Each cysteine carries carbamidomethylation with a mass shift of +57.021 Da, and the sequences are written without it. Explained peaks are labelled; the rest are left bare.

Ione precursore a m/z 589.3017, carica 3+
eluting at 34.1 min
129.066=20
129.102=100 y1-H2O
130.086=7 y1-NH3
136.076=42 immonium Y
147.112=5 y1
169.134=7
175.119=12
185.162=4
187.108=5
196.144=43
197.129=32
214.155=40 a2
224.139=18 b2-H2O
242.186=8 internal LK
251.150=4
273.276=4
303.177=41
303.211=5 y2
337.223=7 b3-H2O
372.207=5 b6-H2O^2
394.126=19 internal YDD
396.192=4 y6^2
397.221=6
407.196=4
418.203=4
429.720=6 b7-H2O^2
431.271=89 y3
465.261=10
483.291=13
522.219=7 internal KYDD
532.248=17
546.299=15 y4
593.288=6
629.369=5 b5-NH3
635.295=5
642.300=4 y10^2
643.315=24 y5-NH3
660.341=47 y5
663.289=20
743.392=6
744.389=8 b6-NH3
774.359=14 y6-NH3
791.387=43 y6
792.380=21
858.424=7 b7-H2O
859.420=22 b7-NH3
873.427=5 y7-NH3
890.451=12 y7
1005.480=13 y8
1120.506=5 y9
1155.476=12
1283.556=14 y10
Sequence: QILKYDDVMNDQRK - 99%
Mods: none; Elemental formula: C75H124N22O25S; Monoisotopic mass: 1764.8829 Da; Error: +0.2 ppm; Explained intensity: 67%; Precursor neutral mass: 1764.883 Da; Residues the ladder does not order: Q1-K4

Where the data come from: The sample analysed here came from Hyphomicrobium sp. MC8b. Cell pellets lysed in LDS buffer with bead beating; short SDS-PAGE, single gel band in-gel trypsin digestion; nanoLC C18 90-min gradient on Q Exactive HF, Top20 data-dependent HCD, label-free quantification. Sample conditions: strain: MC8b; material: cells; medium: mineral minimal medium; time: exponential phase; genome: PRJEB40967. Enzyme: trypsin. For these measurements the instrument was Q Exactive HF.